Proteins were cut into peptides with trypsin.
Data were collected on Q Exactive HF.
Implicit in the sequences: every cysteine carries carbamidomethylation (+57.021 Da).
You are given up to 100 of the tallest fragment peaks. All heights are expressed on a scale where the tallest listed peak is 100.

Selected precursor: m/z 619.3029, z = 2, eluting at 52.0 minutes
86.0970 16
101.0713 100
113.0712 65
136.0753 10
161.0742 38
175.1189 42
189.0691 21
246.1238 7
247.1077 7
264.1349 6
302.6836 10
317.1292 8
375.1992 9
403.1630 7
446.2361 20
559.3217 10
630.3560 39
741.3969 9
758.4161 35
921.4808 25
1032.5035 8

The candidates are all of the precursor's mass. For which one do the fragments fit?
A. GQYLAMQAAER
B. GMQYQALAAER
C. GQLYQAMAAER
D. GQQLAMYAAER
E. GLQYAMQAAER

B
Tally of matched b and y ions: 3 for A, 9 for B, 3 for C, 3 for D and 3 for E.

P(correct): 99%
Peak labels:
m/z 86.0970: L/I immonium
m/z 101.0713: Q immonium
m/z 136.0753: Y immonium
m/z 161.0742: a2
m/z 175.1189: y1
m/z 189.0691: b2
m/z 317.1292: b3
m/z 375.1992: y3
m/z 446.2361: y4
m/z 559.3217: y5
m/z 630.3560: y6
m/z 741.3969: y7-NH3
m/z 758.4161: y7
m/z 921.4808: y8
m/z 1032.5035: y9-NH3